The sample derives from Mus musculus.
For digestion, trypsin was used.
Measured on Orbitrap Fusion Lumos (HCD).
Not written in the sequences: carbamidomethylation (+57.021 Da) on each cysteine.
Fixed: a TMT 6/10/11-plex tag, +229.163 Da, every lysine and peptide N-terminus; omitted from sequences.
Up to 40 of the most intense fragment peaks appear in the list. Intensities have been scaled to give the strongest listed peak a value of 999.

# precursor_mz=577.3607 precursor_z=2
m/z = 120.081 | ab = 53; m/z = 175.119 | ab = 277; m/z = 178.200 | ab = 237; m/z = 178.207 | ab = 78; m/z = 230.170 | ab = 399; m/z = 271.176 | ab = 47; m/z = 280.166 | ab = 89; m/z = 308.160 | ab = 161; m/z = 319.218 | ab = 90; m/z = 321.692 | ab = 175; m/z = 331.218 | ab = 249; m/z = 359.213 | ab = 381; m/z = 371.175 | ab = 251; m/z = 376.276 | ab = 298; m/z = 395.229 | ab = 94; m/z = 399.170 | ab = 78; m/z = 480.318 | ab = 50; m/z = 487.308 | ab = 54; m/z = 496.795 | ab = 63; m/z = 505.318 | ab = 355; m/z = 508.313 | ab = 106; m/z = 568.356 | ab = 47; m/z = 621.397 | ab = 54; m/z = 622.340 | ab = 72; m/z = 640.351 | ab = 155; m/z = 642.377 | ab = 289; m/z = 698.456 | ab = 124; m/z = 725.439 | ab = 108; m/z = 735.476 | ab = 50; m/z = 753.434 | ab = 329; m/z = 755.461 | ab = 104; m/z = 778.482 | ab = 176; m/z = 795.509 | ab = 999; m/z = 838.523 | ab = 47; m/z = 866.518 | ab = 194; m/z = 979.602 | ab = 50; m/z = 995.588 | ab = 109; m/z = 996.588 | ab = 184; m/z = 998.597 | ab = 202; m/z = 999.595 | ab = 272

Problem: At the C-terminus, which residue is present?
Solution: The residue is arginine (R).

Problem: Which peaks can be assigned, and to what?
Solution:
795.509: y7
230.170: cleaved tag
359.213: b1
753.434: b5
175.119: y1
331.218: a1
866.518: b6
778.482: y7-NH3
640.351: b4
698.456: y6
725.439: a5
508.313: int. PPSLL
395.229: int. PPSL
622.340: b4-H2O
621.397: int. PPSLLL
979.602: b7
271.176: y2-NH3
568.356: precursor-H2O++
838.523: a6

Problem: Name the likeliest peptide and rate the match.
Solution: EPPSLLLR
Probability correct: 99%

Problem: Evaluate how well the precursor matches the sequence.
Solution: That is an error of -0.1 ppm, since the calculated m/z is 577.3608.

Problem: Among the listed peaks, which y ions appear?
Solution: y1, y6 and y7.

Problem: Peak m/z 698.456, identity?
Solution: The identity of the m/z 698.456 peak is y6: the last 6 residues (PSLLLR), charge 1+.

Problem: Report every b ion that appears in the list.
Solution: b1, b4, b5, b6 and b7.